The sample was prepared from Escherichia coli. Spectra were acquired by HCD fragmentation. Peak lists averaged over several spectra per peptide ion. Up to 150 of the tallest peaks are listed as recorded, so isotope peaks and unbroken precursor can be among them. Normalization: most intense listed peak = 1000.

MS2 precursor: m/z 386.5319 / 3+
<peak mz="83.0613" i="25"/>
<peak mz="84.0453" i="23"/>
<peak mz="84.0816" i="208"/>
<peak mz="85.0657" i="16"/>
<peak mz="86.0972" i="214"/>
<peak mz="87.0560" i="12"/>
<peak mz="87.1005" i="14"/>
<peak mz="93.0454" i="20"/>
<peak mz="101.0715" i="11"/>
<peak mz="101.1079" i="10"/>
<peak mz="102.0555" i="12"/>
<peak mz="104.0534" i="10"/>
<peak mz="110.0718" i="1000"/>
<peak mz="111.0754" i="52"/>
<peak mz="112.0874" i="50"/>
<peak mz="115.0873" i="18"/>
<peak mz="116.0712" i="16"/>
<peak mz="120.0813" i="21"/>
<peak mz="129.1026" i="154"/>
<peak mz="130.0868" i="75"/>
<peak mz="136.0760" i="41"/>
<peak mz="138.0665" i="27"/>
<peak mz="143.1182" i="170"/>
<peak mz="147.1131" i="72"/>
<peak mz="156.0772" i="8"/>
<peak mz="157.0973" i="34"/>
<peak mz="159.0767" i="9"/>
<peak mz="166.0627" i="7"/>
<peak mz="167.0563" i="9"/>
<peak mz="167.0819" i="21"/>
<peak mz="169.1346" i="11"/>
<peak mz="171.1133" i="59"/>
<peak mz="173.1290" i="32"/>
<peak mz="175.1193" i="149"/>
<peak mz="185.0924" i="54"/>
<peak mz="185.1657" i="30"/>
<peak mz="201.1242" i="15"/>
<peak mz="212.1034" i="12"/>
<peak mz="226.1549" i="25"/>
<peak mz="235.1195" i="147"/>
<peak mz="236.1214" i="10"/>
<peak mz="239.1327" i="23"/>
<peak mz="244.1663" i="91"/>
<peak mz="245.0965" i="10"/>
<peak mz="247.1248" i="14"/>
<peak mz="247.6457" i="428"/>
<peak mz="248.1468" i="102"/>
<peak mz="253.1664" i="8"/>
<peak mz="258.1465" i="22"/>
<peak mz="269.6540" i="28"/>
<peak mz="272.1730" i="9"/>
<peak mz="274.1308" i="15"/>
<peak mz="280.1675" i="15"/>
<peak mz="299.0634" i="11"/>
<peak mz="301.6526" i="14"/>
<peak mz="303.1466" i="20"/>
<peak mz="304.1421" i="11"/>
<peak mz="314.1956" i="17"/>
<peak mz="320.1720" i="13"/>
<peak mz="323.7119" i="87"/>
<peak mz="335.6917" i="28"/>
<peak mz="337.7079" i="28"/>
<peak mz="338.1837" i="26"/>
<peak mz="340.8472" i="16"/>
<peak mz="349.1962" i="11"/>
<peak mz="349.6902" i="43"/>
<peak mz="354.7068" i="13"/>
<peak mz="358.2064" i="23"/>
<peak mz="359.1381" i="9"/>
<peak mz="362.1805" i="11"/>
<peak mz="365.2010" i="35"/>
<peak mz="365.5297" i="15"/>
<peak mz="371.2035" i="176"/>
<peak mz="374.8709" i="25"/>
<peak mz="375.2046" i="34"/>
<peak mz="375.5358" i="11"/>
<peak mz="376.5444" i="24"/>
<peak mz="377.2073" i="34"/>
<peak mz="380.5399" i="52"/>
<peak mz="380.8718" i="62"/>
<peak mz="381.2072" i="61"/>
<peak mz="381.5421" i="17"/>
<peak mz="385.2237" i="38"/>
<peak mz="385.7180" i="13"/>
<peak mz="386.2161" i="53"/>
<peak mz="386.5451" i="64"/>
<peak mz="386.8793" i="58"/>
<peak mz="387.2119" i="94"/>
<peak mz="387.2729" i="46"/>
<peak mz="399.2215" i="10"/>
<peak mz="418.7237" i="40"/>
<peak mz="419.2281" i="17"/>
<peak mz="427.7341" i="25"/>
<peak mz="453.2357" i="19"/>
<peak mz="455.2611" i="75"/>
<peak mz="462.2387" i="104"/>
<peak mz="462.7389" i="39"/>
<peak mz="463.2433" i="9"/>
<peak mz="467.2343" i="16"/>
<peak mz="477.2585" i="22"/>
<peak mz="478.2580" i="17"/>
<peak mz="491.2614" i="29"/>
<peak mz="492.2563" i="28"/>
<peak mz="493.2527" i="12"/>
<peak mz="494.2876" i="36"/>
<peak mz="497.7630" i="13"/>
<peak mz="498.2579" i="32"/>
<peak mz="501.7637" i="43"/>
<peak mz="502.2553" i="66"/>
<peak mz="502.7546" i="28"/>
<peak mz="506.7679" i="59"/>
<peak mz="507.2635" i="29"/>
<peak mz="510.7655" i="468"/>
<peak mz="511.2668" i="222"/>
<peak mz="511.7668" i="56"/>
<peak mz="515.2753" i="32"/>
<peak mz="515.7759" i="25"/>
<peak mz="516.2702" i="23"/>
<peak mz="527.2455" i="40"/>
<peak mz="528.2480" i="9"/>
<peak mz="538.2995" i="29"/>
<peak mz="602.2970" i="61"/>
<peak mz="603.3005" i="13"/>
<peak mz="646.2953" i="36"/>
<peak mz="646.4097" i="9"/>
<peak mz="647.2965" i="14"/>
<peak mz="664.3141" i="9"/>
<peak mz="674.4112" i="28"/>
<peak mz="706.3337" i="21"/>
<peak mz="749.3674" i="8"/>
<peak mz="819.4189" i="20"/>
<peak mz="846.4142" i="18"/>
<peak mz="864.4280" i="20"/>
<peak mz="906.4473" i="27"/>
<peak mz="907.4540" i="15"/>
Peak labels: 175.12 is y1 +R, 494.29 is y3 +YR, 247.65 is y3 2+, 362.18 is y5 2+ +ND, 418.72 is y6 2+ +L, 462.24 is y7 2+ +S, 510.77 is y8 2+ +P, 340.85 is y8 3+, 235.12 is b2 +HP, 314.20 is y2-NH3, 477.26 is y3-NH3, 239.13 is y3-NH3 2+, 706.33 is y5-NH3, 819.42 is y6-NH3, 906.45 is y7-NH3, 453.24 is y7-H2O 2+, 501.76 is y8-H2O 2+, 502.26 is y8-NH3 2+, 304.14 is b3-H2O, 646.30 is b6-H2O, 157.10 is internal PS-CO, 167.08 is internal PS-H2O, 173.13 is internal SL-CO, 185.09 is internal PS, 201.12 is internal SL, 320.17 is internal YR, 527.25 is internal PSLND, 86.10 is imm L/I, 87.06 is imm N, 110.07 is imm H, 112.09 is imm R-NH3, 136.08 is imm Y, 87.10 is imm L/I M+1, 111.08 is imm H M+1, 236.12 is b2 M+1, 248.15 is y3 2+ M+1, 419.23 is y6 2+ M+1, 462.74 is y7 2+ M+1, 463.24 is y7 2+ M+2, 502.75 is y8-NH3 2+ M+1, 511.27 is y8 2+ M+1, 511.77 is y8 2+ M+2, 528.25 is internal PSLND M+1, 647.30 is b6-H2O M+1, 907.45 is y7-NH3 M+1
Assignment: HPSLNDYRR - 0.99
Monoisotopic mass: 1156.5738 Da | Matched intensity: 55% | Backbone bonds with an ion: 6 of 8 | Protein: GMP/IMP nucleotidase YrfG (yrfG, P64636) | Location: 208-216 | Residues the ladder does not order: N5-D6, Y7-R8